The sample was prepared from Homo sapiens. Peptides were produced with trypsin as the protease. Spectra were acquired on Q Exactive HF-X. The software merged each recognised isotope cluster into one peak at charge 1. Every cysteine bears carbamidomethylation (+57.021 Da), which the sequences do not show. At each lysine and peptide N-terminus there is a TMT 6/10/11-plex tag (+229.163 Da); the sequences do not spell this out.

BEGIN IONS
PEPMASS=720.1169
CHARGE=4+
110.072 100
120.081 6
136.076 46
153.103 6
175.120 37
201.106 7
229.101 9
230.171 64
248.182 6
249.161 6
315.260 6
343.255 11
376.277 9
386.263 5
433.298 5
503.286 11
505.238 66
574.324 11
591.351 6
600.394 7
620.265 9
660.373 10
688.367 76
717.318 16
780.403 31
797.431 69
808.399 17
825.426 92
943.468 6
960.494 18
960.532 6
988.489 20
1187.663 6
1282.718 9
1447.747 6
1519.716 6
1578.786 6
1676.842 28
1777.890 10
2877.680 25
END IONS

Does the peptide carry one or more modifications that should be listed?
Yes (deamidation on N16).

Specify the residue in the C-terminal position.
Arginine [R].

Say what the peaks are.
175.120 (y1), 505.238 (y5), 620.265 (y6), 717.318 (y7), 1187.663 (y9), 1447.747 (y11), 1578.786 (y12), 343.255 (b1), 503.286 (b2), 574.324 (b3), 688.367 (b4), 825.426 (b5), 988.489 (b6), 808.399 (b5-NH3), 315.260 (a1), 660.373 (a4), 797.431 (a5), 960.494 (a6), 201.106 (internal PM-CO), 229.101 (internal PM), 600.394 (internal ELK), 110.072 (Imm-H), 136.076 (Imm-Y), 230.171 (cleaved tag)

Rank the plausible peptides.
1. ICANHYITPMMELKPN(+0.98)AGSDR	confident, 99%

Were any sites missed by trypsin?
No.

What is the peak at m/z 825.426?
m/z: 825.426 | Ion: b5 | Description: the first 5 residues (ICANH), charge 1+

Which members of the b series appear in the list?
b1, b2, b3, b4, b5 and b6.

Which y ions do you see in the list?
y1, y5, y6, y7, y9, y11 and y12.